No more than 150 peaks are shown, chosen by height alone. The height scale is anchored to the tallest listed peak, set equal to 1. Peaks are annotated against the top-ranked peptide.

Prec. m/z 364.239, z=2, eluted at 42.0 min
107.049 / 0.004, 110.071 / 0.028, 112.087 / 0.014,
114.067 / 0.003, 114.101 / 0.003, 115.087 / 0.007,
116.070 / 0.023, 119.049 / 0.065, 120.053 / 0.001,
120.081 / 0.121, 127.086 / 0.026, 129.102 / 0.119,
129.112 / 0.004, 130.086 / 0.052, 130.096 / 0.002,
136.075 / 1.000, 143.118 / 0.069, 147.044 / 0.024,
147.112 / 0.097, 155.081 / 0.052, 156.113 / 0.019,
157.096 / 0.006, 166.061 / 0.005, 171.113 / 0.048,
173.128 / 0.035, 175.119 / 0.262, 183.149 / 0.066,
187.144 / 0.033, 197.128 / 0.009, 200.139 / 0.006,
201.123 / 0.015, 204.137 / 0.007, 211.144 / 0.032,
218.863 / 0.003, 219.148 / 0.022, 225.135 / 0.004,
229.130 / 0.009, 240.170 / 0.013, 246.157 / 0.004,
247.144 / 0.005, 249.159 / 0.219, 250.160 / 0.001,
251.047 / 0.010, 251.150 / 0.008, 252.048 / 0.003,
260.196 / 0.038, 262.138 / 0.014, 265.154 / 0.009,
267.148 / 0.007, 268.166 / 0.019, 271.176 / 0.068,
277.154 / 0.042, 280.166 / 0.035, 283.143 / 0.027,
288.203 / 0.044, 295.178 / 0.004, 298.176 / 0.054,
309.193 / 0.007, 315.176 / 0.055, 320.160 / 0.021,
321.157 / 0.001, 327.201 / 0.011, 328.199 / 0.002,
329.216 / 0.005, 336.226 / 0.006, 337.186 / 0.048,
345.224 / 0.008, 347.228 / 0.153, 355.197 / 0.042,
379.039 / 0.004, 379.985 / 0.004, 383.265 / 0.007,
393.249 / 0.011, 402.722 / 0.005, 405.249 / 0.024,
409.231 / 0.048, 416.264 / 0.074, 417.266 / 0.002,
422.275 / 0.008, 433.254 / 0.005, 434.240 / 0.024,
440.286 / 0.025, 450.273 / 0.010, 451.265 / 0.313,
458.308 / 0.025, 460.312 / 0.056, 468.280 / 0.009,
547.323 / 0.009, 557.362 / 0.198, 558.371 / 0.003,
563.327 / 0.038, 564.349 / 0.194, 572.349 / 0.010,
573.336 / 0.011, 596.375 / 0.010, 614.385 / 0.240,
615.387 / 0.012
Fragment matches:
* 147.11 = y1
* 260.20 = y2
* 347.23 = y3
* 460.31 = y4
* 557.36 = y5
* 614.39 = y6
* 171.11 = b2
* 268.17 = b3
* 468.28 = b5
* 129.10 = y1-H2O
* 130.09 = y1-NH3
* 329.22 = y3-H2O
* 596.38 = y6-H2O
* 450.27 = b5-H2O
* 143.12 = a2
* 240.17 = a3
* 440.29 = a5
* 280.17 = int. PIS-H2O
* 298.18 = int. PIS
* 355.20 = int. GPIS
* 615.39 = y6 isotope
Suggested sequence: IGPISIK
Reliability: 0.99
Elemental formula: C34H62N8O9; Monoisotopic mass: 726.4640 Da; Cleavages seen: 6 of 6; Protein match: Queuine tRNA-ribosyltransferase (tgt, A0AA87NPG4)

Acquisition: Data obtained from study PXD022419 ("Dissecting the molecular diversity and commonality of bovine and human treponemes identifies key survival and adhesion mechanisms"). Recorded for this sample: material: cell pellet. Proteins were proteolysed with trypsin. The instrument was Q Exactive.